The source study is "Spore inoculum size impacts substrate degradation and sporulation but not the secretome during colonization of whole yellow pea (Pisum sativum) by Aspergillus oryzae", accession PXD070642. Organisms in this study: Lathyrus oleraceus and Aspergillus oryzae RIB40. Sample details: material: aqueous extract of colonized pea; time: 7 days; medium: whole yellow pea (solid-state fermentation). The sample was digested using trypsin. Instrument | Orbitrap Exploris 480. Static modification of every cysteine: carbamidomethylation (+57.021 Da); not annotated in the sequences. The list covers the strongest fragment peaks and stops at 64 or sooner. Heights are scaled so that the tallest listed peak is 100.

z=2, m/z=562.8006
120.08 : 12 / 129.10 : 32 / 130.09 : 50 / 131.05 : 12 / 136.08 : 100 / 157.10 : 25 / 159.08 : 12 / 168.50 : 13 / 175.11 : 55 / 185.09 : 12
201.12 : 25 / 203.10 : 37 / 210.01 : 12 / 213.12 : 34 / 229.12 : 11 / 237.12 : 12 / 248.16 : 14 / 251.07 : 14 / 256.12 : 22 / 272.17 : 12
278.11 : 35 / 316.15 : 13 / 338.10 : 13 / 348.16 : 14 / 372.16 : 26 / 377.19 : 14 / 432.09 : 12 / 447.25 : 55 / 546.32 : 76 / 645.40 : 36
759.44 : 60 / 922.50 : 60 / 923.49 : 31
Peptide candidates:
1. TTYNVVAQTK, probability 99%
Calculated mass: 1123.5873 Da; Explained intensity: 66%; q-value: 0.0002; From protein: probable leucine aminopeptidase 2 (lap2, Q2ULM2)
Peak identities:
136.08	imm. Y
546.32	y5
759.44	y7
922.50	y8
175.11	a2
447.25	y4
130.09	y1-NH3
203.10	b2
645.40	y6
278.11	internal YN
129.10	y1-H2O
248.16	y2
348.16	b3-H2O
185.09	b2-H2O